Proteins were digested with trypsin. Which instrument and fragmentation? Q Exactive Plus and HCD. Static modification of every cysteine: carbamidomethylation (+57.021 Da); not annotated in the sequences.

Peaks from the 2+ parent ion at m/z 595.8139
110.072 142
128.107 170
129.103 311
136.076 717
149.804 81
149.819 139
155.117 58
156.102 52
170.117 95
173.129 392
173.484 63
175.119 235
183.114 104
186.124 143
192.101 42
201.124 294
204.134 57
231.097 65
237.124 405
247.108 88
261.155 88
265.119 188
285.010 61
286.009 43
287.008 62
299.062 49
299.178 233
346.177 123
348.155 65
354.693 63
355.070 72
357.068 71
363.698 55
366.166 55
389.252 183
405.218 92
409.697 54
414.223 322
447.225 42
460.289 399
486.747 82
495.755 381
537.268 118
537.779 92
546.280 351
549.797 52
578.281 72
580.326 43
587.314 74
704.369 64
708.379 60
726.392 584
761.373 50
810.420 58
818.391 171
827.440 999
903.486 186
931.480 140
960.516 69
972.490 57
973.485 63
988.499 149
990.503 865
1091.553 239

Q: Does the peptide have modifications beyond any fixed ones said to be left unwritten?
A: Yes, it has hydroxyisobutyrylation on K8.

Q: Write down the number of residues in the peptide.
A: Peptide length = 9 residues.

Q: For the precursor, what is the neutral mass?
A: The m/z less the proton mass (1.00728), all multiplied by 2, is 1189.613 Da.

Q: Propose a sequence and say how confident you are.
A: VTYTEHAK(+86.04)R
Certainty: probable
Also possible: n/a

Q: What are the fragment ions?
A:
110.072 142 immonium H
128.107 170 unknown
129.103 311 unknown
136.076 717 immonium Y
149.804 81 unknown
149.819 139 unknown
155.117 58 unknown
156.102 52 unknown
170.117 95 unknown
173.129 392 a2
173.484 63 unknown
175.119 235 y1
183.114 104 b2-H2O
186.124 143 unknown
192.101 42 unknown
201.124 294 b2
204.134 57 unknown
231.097 65 int(TE)
237.124 405 int(TY-CO)
247.108 88 int(TY-H2O)
261.155 88 unknown
265.119 188 int(TY)
285.010 61 unknown
286.009 43 unknown
287.008 62 unknown
299.062 49 unknown
299.178 233 y4^2
346.177 123 b3-H2O
348.155 65 int(TYT-H2O)
354.693 63 y5-H2O^2
355.070 72 unknown
357.068 71 unknown
363.698 55 y5^2
366.166 55 int(TYT)
389.252 183 y2
405.218 92 y6-H2O^2
409.697 54 unknown
414.223 322 y6^2
447.225 42 b4-H2O
460.289 399 y3
486.747 82 y7-H2O^2
495.755 381 y7^2
537.268 118 unknown
537.779 92 unknown
546.280 351 y8^2
549.797 52 unknown
578.281 72 unknown
580.326 43 y4-NH3
587.314 74 unknown
704.369 64 unknown
708.379 60 y5-H2O
726.392 584 y5
761.373 50 unknown
810.420 58 y6-NH3
818.391 171 unknown
827.440 999 y6
903.486 186 unknown
931.480 140 unknown
960.516 69 unknown
972.490 57 y7-H2O
973.485 63 y7-NH3
988.499 149 unknown
990.503 865 y7
1091.553 239 y8